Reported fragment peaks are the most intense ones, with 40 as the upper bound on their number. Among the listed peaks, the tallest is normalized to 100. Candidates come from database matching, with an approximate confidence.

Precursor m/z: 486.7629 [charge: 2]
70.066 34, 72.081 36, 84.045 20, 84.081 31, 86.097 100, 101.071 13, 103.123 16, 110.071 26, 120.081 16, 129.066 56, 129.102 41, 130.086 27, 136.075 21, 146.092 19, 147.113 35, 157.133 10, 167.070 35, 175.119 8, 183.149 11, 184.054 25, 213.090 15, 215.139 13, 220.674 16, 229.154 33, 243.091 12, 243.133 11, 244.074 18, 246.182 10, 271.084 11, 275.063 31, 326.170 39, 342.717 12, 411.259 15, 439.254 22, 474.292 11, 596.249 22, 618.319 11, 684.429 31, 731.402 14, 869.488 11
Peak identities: 147.11 -> y1, 246.18 -> y2, 474.29 -> y4, 684.43 -> y6, 342.72 -> y6(2+), 129.10 -> y1-H2O, 130.09 -> y1-NH3, 229.15 -> y2-NH3, 271.08 -> b2-H2O, 596.25 -> b5-H2O, 101.07 -> a1, 326.17 -> PLD internal, 439.25 -> PLDI internal, 70.07 -> imm. P, 72.08 -> imm. V, 84.05 -> imm. Q-NH3, 84.08 -> imm. K-NH3, 86.10 -> imm. L/I
Putative IDs:
- QC(+57.02)PLDIVK - 99%
Modifications: carbamidomethylation on C2; Formula: C42H73N11O13S; Monoisotopic mass: 971.5110 Da; Error: +0.3 ppm; Backbone bonds with an ion: 4 of 7; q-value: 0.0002; From protein: Rhoptry neck protein 3 (PF3D7_1252100, Q8I4R5); Location: 581-588; Protein's organism: Plasmodium falciparum; Neutral mass: 971.511 Da; Residues the ladder does not order: Q1-C2, P3-L4, D5-I6

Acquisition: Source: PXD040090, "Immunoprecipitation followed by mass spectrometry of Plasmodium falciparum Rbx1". Species: Plasmodium falciparum 3D7. Sample conditions: treatment: Myc-Trap immunoprecipitation; extract: anti-Myc immunoprecipitate eluate. Proteolytic enzyme: trypsin. For these measurements the instrument was Q Exactive HF and fragmentation was done by HCD.